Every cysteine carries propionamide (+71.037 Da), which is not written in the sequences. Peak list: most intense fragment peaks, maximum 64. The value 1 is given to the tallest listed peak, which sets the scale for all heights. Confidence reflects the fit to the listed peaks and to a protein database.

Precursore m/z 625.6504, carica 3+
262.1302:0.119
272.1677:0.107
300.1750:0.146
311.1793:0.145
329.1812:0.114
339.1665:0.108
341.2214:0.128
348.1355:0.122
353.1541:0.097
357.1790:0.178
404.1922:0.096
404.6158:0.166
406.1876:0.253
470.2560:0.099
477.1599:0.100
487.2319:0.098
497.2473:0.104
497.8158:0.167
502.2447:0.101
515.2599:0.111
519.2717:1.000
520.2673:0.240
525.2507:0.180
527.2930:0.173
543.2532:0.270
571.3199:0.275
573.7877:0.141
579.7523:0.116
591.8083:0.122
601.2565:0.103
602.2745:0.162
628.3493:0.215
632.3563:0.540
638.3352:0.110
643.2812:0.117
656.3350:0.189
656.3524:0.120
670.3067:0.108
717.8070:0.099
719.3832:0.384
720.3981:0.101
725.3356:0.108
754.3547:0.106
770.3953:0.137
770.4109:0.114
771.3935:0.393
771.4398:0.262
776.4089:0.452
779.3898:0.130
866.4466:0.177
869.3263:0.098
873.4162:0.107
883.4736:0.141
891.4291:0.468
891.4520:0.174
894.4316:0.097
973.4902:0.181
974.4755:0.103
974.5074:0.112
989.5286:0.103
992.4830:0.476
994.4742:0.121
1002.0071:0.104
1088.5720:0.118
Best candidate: ENLWLNLTDGSILCGR
Match confidence: secure, 99%
Lower-ranked matches: none
Error: -3.3 ppm
Share of listed intensity explained: 51%
Protein: Ubiquitin carboxyl-terminal hydrolase 5 (USP5, P45974)
Neutral mass: 1873.929 Da
Order taken from the database: E1-L3, C14-R16
Fragment annotation:
- 329.1812: a3
- 339.1665: b3-H2O
- 341.2214: int LNL
- 357.1790: b3
- 406.1876: y3
- 502.2447: y4-NH3
- 515.2599: a4
- 519.2717: y4
- 525.2507: b4-H2O
- 543.2532: b4
- 628.3493: a5
- 632.3563: y5
- 638.3352: b5-H2O
- 656.3350: b5
- 719.3832: y6
- 770.3953: b6
- 776.4089: y7
- 866.4466: b7-NH3
- 873.4162: y8-H2O
- 883.4736: b7
- 891.4291: y8
- 974.4755: y9-H2O
- 992.4830: y9

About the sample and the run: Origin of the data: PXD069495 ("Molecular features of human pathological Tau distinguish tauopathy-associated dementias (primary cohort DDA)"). Taxonomy: Homo sapiens. The enzyme used for digestion was trypsin. These spectra were measured on timsTOF Pro.